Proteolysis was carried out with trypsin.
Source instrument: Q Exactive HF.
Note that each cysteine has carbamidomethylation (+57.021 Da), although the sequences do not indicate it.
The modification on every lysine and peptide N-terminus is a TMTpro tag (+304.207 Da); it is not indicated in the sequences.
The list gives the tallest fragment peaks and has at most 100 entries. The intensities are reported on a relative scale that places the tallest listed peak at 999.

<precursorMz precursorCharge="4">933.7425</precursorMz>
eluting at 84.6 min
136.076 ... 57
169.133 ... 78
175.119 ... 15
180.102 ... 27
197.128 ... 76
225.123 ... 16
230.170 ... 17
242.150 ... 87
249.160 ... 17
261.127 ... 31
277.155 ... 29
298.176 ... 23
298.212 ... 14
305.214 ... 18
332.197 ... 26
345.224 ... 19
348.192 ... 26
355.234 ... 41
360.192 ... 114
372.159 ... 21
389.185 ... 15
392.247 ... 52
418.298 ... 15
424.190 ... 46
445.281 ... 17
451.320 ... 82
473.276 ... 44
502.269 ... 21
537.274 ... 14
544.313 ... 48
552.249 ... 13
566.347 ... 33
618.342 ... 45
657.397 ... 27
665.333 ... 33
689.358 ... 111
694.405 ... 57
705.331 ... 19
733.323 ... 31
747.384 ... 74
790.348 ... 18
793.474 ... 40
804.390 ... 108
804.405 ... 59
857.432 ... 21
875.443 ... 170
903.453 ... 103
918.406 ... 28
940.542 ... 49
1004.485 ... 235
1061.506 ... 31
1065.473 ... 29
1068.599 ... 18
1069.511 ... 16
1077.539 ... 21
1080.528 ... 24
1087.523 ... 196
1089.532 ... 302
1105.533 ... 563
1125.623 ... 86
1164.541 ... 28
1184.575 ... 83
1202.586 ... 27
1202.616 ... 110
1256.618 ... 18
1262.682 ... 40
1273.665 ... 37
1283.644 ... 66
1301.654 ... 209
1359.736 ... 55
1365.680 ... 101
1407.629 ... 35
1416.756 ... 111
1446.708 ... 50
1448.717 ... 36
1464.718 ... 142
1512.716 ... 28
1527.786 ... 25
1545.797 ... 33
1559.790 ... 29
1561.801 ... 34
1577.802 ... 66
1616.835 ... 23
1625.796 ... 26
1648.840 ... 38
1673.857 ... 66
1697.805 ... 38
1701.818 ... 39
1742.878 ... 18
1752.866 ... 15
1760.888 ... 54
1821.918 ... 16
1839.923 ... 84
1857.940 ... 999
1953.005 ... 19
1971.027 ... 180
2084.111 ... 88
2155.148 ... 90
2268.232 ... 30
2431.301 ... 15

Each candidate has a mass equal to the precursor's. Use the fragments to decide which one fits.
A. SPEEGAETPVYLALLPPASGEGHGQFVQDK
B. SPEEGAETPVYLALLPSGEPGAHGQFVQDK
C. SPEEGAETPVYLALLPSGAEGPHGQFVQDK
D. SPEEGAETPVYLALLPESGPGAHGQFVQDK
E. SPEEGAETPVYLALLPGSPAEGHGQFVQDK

The answer is C, SPEEGAETPVYLALLPSGAEGPHGQFVQDK.

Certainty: confident
Fragment matches:
136.076 immonium Y
169.133 int(PV-CO)
197.128 int(PV)
249.160 int(YL-CO)
277.155 int(YL)
298.176 int(TPV)
298.212 int(LAL)
305.214 whole tag
348.192 int(YLA)
360.192 int(PVY)
392.247 b1
451.320 y1
473.276 int(PVYL)
544.313 int(PVYLA)
566.347 y2
618.342 b3
657.397 int(PVYLAL)
694.405 y3
747.384 b4
793.474 y4
804.405 b5
857.432 b6-H2O
875.443 b6
940.542 y5
1004.485 b7
1068.599 y6
1077.539 a8
1087.523 b8-H2O
1105.533 b8
1125.623 y7
1184.575 b9-H2O
1202.586 b9
1262.682 y8
1273.665 a10
1283.644 b10-H2O
1301.654 b10
1359.736 y9
1416.756 y10
1446.708 b11-H2O
1464.718 b11
1527.786 y11-H2O
1545.797 y11
1559.790 b12-H2O
1577.802 b12
1616.835 y12
1648.840 b13
1673.857 y13
1742.878 y14-H2O
1760.888 y14
1839.923 y15-H2O
1857.940 y15
1953.005 y16-H2O
1971.027 y16
2084.111 y17
2155.148 y18
2268.232 y19
2431.301 y20